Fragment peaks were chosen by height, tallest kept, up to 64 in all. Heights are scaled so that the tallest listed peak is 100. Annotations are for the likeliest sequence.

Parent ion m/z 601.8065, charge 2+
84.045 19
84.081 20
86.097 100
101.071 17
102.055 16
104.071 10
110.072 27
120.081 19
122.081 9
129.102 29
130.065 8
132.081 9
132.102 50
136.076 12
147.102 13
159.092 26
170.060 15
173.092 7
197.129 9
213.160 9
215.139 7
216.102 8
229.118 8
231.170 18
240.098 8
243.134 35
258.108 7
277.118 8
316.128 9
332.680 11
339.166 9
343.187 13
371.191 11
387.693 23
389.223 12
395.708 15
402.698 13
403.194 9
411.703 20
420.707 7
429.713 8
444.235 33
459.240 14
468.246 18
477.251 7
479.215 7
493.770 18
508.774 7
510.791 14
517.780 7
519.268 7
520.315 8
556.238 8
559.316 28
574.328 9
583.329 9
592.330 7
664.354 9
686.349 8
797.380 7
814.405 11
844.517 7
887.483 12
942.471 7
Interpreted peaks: 132.102 = y1 | 887.483 = y7 | 508.774 = y8^2 | 316.128 = b2 | 686.349 = b5 | 814.405 = b6 | 942.471 = b7 | 243.134 = y2-H2O | 371.191 = y3-H2O | 556.238 = b4-NH3 | 797.380 = b6-NH3 | 84.045 = immonium E-H2O | 84.081 = immonium K-NH3 | 86.097 = immonium L/I | 101.071 = immonium Q | 102.055 = immonium E | 159.092 = immonium W
Sequence: WEKELQQEL (0.99)
Modified residues: none | Molecular formula: C54H83N13O18 | Calculated mass: 1201.5979 Da | Error: +0.5 ppm | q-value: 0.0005 | Species: Homo sapiens

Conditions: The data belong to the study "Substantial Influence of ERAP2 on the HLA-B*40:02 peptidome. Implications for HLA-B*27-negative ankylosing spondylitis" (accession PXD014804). The sample originates from Homo sapiens. The sample: strain: HMy2.C1R transfected with HLA-B*40:02; material: B lymphoblastoid cells; extract: HLA class I-bound peptides (W6/32 immunoaffinity, acid elution). The samples were not digested with a protease. The instrument in this experiment was Q Exactive; ions were fragmented by HCD.